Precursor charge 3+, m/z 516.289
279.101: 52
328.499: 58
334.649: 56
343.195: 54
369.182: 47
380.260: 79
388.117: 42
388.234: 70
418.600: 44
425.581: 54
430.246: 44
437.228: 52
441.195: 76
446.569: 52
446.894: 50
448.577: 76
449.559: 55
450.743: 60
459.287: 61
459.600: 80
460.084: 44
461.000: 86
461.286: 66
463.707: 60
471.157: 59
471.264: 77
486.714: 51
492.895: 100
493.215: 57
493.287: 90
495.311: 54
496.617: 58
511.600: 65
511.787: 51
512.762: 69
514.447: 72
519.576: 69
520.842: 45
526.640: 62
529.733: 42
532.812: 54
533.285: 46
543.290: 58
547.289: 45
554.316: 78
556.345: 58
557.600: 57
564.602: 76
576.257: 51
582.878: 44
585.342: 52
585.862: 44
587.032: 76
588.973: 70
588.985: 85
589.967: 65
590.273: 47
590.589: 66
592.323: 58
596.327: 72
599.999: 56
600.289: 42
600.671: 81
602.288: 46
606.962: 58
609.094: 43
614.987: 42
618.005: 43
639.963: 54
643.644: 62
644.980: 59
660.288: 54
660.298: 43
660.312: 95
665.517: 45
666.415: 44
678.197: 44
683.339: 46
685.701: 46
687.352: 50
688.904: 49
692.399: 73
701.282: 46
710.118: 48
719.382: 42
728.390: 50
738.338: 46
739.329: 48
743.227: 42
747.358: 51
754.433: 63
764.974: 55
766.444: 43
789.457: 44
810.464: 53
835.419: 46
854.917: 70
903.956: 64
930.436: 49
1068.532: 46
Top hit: YDVEEKKVPKPKS
Confidence in the match: highly likely
Mods: none | Chemical formula: C70H115N17O22 | Calculated monoisotopic mass: 1545.8403 Da | Matched intensity: 5% | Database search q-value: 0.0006 | Protein: NADH dehydrogenase [ubiquinone] iron-sulfur protein 4, mitochondrial (Ndufs4, Q9CXZ1) | Protein positions: 145-157 | Protein's organism: Mus musculus
Fragment ions: b2 279.101 | y4 459.287 | y5 556.345 | y10 2+ 585.342 | y12 2+ 692.399

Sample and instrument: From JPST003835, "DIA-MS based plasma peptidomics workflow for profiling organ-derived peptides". The sample was sourced from Mus musculus. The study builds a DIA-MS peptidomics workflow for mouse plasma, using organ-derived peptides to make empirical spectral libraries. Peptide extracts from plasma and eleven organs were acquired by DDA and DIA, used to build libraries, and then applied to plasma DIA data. Experimental condition: material: liver; extract: endogenous peptide extract. No protease digestion was performed before the peptides were measured. The mass spectrometer was timsTOF HT.